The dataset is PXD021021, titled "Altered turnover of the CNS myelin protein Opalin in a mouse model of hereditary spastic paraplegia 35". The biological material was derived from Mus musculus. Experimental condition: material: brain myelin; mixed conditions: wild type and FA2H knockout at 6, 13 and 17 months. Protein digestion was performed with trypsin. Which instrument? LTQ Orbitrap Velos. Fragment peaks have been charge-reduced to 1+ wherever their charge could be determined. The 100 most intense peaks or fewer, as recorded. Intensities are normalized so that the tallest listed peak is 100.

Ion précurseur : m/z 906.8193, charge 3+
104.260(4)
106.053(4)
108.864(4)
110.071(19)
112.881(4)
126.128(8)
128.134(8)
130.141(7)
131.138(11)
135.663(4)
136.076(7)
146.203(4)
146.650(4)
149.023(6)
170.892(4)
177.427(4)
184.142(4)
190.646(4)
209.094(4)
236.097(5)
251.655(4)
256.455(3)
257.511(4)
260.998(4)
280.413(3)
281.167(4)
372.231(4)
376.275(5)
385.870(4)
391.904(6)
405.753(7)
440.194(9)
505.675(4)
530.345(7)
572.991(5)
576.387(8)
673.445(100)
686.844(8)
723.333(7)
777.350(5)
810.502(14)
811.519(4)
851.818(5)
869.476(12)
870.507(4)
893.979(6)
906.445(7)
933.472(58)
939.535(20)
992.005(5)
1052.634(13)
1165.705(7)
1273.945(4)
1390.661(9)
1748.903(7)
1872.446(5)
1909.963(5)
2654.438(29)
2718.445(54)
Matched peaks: 110.071 = immonium H, 126.128 = tag reporter, 128.134 = tag reporter, 130.141 = tag reporter, 131.138 = tag reporter, 136.076 = immonium Y, 376.275 = y1, 405.753 = y5^2, 576.387 = y3, 673.445 = y4, 723.333 = b4, 810.502 = y5, 869.476 = b6-64, 933.472 = b6, 939.535 = y6, 1052.634 = y7, 1165.705 = y8, 1390.661 = b10, 2718.445 = precursor
Potential peptides:
  [TMT6plex]-TC[Propionamide]M[Oxidation]APLPC[Propionamide]SVYLIEHPSLK[TMT6plex] 99%
Elemental formula: C116[13C]8H202N26[15N]2O33S3
Calculated mass: 2717.4360 Da
Explained intensity: 64%
Backbone bonds with an ion: 10 of 18
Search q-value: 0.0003
Protein: Aspartoacylase (Aspa, Q8R3P0)
Residues: 144-162
Taxon: Mus musculus
Stretches of unproven order: T1-A4, P5-L6, P7-V10, S17-L18